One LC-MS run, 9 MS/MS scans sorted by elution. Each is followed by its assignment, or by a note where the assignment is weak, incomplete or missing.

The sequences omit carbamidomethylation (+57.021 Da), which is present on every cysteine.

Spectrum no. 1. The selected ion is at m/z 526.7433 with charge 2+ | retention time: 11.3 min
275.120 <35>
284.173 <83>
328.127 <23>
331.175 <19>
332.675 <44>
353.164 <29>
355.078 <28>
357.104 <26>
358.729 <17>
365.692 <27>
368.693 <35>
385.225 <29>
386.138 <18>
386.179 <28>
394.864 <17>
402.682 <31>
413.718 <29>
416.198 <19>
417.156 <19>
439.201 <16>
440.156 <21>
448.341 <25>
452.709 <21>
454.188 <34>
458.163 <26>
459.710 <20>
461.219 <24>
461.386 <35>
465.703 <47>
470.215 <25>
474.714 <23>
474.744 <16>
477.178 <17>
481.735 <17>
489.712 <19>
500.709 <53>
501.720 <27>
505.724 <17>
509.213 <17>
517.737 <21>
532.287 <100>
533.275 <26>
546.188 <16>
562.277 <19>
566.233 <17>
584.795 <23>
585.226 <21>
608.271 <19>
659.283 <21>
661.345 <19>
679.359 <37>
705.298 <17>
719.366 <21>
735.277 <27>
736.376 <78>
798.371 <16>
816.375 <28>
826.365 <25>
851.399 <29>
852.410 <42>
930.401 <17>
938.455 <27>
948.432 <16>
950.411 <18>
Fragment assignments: {"y2": 284.173, "y3": 385.225, "y4": 532.287, "y5": 679.359, "y6": 736.376, "y6 2+": 368.693, "y7": 851.399, "y8": 938.455, "y5-H2O": 661.345, "y5-H2O 2+": 331.175, "b4-NH3": 357.104, "precursor-H2O 2+": 517.737}
Matches: {"NSDGFFTHK": "secure, 99%"}
Precursor neutral mass: 1051.472 Da

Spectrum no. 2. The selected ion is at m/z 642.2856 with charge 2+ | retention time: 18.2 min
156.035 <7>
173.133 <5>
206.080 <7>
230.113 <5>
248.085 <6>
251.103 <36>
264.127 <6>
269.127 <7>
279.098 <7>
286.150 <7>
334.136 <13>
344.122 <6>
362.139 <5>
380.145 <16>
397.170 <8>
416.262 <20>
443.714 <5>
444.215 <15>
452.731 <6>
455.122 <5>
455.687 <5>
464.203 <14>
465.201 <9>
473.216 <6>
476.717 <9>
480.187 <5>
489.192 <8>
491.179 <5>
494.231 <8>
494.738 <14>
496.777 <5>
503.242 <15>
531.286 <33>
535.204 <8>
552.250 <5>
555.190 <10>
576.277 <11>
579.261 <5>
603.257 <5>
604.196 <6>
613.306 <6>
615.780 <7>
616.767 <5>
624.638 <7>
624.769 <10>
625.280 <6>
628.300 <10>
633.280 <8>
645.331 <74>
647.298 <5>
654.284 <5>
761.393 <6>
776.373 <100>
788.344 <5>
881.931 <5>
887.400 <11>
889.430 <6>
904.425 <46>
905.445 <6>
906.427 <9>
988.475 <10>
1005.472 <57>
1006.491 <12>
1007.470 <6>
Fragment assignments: {"y3": 416.262, "y4": 531.286, "y5": 645.331, "y6": 776.373, "y7": 904.425, "y8": 1005.472, "y8 2+": 503.242, "b2": 279.098, "b3": 380.145, "y2-NH3": 286.150, "y5-NH3": 628.300, "y7-NH3": 887.400, "y7-H2O 2+": 443.714, "b4-NH3": 491.179, "a2": 251.103, "precursor-H2O 2+": 633.280, "internal TQ": 230.113}
Matches: {"DYTQMNDLQR": "secure, 99%"}
Taxon: Ovis aries
Precursor neutral mass: 1282.557 Da

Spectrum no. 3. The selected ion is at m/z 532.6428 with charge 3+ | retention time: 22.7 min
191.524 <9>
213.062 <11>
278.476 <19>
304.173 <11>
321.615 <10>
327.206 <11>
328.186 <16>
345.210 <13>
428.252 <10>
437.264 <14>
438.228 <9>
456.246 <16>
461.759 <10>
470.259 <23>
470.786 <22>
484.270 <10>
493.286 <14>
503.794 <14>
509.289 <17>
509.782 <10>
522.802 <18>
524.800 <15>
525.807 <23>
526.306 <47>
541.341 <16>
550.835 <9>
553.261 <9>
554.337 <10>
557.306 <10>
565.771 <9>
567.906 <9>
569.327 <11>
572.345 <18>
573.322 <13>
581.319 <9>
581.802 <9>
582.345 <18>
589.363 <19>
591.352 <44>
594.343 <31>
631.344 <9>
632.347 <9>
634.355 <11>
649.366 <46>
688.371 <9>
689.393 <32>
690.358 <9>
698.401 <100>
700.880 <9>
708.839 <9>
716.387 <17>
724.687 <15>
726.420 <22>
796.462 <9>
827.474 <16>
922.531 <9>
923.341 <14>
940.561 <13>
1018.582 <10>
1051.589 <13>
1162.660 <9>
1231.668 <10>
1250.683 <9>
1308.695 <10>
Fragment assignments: {"y5": 589.363, "y6": 726.420, "y7": 827.474, "y8": 940.561, "y8 2+": 470.786, "y10 2+": 591.352, "y12 2+": 698.401, "y5-NH3": 572.345, "y8-H2O": 922.531, "y9-NH3": 1051.589, "y9-H2O 2+": 525.807, "y9-NH3 2+": 526.306, "y10-H2O 2+": 582.345, "y12-H2O 2+": 689.393, "b11-H2O": 1231.668, "b13-H2O 2+": 716.387, "internal LVD": 328.186, "internal VDLQ": 456.246, "internal DLQL": 470.259, "internal HNKI": 493.286}
Matches: {"SLVDLQLTHNKISK": "probable, 90%"}
Precursor neutral mass: 1594.907 Da

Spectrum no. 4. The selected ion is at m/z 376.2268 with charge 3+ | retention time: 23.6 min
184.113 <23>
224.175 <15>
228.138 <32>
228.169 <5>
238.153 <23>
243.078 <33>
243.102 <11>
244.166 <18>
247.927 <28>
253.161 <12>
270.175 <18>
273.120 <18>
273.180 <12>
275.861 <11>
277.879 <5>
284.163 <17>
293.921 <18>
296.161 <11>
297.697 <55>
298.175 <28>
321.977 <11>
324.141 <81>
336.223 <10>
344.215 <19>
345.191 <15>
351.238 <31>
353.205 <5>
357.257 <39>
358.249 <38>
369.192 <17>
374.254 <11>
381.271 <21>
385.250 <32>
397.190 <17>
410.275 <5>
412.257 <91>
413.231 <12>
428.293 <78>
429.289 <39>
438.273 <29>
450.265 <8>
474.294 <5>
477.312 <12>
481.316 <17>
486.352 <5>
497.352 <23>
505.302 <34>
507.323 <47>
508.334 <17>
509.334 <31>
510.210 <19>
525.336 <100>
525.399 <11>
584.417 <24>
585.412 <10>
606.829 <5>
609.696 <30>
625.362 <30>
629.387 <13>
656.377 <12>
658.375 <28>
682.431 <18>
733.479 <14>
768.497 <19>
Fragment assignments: {"y2": 244.166, "y5": 584.417, "y6 2+": 336.223, "y7": 768.497, "y8 2+": 450.265, "b2": 228.138, "y9-H2O 2+": 505.302}
Matches: {"VQMPSVKLPK": "probable, 90%"}
Taxon: Ovis aries
Precursor neutral mass: 1125.659 Da

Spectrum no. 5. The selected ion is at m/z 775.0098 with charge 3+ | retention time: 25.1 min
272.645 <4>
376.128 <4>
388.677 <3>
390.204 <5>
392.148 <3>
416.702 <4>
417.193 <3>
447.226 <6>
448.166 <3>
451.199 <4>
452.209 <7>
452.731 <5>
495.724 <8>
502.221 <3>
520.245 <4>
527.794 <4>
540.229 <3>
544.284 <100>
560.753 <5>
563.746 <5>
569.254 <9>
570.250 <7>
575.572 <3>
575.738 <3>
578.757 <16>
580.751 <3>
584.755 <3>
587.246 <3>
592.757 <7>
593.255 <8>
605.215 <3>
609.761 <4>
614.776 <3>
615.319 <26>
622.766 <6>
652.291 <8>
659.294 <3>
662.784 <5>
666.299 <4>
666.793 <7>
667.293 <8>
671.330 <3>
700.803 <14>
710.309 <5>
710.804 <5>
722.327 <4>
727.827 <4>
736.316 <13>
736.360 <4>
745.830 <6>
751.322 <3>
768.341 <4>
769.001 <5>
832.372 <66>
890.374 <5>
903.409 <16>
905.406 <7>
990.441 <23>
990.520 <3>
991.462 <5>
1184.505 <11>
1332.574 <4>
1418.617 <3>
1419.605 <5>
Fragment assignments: {"b9": 832.372, "b10": 903.409, "b10 2+": 452.209, "b11": 990.441, "b11 2+": 495.724}
Matches: {"AEAGCGASKASTISEEDYFSSR": "uncertain, 60%"}
Precursor neutral mass: 2322.008 Da

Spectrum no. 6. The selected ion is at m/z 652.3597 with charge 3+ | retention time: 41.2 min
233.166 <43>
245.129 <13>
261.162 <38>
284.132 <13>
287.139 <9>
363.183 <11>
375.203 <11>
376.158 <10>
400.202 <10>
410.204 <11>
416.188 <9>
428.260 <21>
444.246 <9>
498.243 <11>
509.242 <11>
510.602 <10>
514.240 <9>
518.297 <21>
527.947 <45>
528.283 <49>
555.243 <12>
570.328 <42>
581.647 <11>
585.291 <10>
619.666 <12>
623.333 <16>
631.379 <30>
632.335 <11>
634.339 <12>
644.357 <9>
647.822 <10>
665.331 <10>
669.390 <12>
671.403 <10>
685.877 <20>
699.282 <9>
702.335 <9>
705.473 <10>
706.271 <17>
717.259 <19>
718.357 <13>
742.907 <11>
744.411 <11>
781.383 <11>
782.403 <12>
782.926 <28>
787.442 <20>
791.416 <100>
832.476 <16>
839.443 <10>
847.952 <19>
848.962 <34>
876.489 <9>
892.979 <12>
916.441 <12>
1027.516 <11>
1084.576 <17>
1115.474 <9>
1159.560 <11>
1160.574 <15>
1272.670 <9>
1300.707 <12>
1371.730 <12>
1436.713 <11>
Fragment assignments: {"y4": 570.328, "y5": 669.390, "y12 2+": 685.877, "y14 2+": 791.416, "y14 3+": 527.947, "y15 2+": 847.952, "b2": 261.162, "y14-H2O 2+": 782.403, "b15-H2O 2+": 839.443, "a2": 233.166, "internal VFY": 410.204, "internal ESKV": 444.246, "y14 3+ M+1": 528.283}
Matches: {"FLIPNASQAESKVFYLK": "probable, 90%"}
Precursor neutral mass: 1954.057 Da

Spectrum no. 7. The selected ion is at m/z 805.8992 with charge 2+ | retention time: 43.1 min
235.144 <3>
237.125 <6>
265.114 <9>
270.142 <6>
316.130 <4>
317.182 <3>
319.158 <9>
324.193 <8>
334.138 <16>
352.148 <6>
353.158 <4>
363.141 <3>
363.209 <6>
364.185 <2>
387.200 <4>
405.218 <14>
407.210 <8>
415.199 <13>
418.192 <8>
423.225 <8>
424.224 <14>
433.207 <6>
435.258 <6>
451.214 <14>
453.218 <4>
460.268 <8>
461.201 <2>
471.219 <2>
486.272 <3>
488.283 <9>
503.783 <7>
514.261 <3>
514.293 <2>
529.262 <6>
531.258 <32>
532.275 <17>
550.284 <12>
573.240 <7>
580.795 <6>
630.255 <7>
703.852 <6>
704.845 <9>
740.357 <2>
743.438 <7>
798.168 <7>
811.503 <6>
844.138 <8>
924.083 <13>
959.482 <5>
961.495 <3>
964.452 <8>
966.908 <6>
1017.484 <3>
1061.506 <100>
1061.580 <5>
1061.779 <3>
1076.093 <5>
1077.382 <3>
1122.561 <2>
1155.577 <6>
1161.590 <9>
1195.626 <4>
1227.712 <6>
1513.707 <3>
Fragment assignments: {"y3": 407.210, "y7": 964.452, "y8": 1061.506, "y8 2+": 531.258, "y9 2+": 580.795, "b4": 451.214, "b5": 550.284, "y11-H2O 2+": 703.852, "b3-H2O": 270.142, "b4-H2O": 433.207, "b5-H2O": 532.275, "a4": 423.225, "internal STY-H2O": 334.138, "internal STY": 352.148, "internal TYV": 364.185}
Matches: {"VSTYVPWIEETMR": "probable, 90%"}
Precursor neutral mass: 1609.784 Da

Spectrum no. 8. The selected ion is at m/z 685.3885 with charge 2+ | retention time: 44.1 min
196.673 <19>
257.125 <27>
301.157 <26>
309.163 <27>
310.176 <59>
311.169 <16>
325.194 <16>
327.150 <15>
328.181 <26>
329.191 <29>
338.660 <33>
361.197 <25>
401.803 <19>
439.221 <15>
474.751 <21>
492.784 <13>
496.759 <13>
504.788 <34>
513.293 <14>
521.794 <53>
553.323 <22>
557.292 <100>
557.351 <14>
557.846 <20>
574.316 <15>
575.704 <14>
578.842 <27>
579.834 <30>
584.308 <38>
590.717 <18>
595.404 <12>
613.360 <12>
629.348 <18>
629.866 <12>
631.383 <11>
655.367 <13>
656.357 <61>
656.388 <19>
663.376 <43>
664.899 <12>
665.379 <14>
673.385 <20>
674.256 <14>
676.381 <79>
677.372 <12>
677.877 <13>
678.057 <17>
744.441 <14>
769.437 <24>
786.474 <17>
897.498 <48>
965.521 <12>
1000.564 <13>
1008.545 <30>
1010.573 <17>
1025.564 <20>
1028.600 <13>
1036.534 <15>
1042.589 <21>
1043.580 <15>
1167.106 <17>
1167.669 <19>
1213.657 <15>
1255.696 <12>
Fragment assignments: {"y2": 361.197, "y4": 574.316, "y5": 673.385, "y6": 786.474, "y8": 1042.589, "y8 2+": 521.794, "b3": 328.181, "b5": 584.308, "y4-NH3": 557.292, "y5-NH3": 656.357, "y6-NH3": 769.437, "y7-NH3": 897.498, "y8-NH3": 1025.564, "y8-NH3 2+": 513.293, "b3-H2O": 310.176, "b4-NH3": 439.221, "precursor-H2O 2+": 676.381, "internal QQ": 257.125}
Matches: {"(+42.01)-ATIQQLVGRWR": "secure, 99%"}
Precursor neutral mass: 1368.762 Da

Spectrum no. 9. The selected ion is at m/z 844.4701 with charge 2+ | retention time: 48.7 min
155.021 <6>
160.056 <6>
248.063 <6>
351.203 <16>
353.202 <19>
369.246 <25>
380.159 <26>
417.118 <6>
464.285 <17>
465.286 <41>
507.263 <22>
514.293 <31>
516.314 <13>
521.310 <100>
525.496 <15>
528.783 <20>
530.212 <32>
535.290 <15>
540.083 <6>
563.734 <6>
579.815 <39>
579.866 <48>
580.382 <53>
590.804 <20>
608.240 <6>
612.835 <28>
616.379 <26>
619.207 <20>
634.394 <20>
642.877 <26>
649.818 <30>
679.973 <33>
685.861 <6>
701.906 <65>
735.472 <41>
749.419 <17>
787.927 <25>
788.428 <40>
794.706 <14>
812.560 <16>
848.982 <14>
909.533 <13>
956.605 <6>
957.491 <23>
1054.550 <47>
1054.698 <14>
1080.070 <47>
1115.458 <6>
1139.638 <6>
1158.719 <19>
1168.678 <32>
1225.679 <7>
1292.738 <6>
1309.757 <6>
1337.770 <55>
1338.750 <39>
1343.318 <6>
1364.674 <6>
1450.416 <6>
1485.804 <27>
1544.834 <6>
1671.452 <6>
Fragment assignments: {"y3": 351.203, "y4": 464.285, "y5": 521.310, "y6": 634.394, "y11": 1158.719, "y11 2+": 579.866, "y13 2+": 701.906, "y15 2+": 787.927, "b5": 530.212, "b10": 1054.550, "b12 2+": 612.835, "y15 2+ M+1": 788.428}
Matches: {"IGDEDIGRVVIGLFGK": "probable, 90%"}
Taxon: Ovis aries
Precursor neutral mass: 1686.926 Da

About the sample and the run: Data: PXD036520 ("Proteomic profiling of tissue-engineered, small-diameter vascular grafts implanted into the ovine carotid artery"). Sample species: Ovis aries. Proteins were subjected to digestion with trypsin. Measured on timsTOF Pro.